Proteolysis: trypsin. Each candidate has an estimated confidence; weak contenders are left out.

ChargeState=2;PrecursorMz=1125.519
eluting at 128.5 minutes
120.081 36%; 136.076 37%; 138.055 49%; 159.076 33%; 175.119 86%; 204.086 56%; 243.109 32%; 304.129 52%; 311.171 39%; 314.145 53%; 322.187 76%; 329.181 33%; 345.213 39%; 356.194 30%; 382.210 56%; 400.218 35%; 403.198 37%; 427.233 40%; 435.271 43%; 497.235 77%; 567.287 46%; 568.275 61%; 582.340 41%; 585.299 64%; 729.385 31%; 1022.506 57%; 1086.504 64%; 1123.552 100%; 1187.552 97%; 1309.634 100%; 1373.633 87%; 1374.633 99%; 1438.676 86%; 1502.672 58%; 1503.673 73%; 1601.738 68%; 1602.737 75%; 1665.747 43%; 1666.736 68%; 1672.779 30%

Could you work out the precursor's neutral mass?
M = (m/z − 1.00728) × 2 = 2249.023 Da.

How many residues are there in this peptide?
Residues: 19.

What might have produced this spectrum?
* SALGANAYEWTNNEM[Oxidation]FLFR | 99%

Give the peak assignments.
120.081 -> imm(F), 136.076 -> imm(Y), 159.076 -> b_2+, 175.119 -> y_1+, 243.109 -> int. GAN, 311.171 -> b_4-H2O+, 314.145 -> int. GANA, 322.187 -> y_2+, 329.181 -> b_4+, 356.194 -> int. LGAN, 382.210 -> b_5-H2O+, 400.218 -> b_5+, 435.271 -> y_3+, 497.235 -> b_6-NH3+, 567.287 -> b_7-H2O+, 568.275 -> b_7-NH3+, 582.340 -> y_4+, 585.299 -> b_7+, 1022.506 -> y_8-CH4SO+, 1086.504 -> y_8+, 1123.552 -> y_9-CH4SO+, 1187.552 -> y_9+, 1309.634 -> y_10-CH4SO+, 1373.633 -> y_10+, 1374.633 -> y_10+ isotope, 1438.676 -> y_11-CH4SO+, 1502.672 -> y_11+, 1503.673 -> y_11+ isotope, 1601.738 -> y_12-CH4SO+, 1602.737 -> y_12-CH4SO+ isotope, 1665.747 -> y_12+, 1672.779 -> y_13-CH4SO+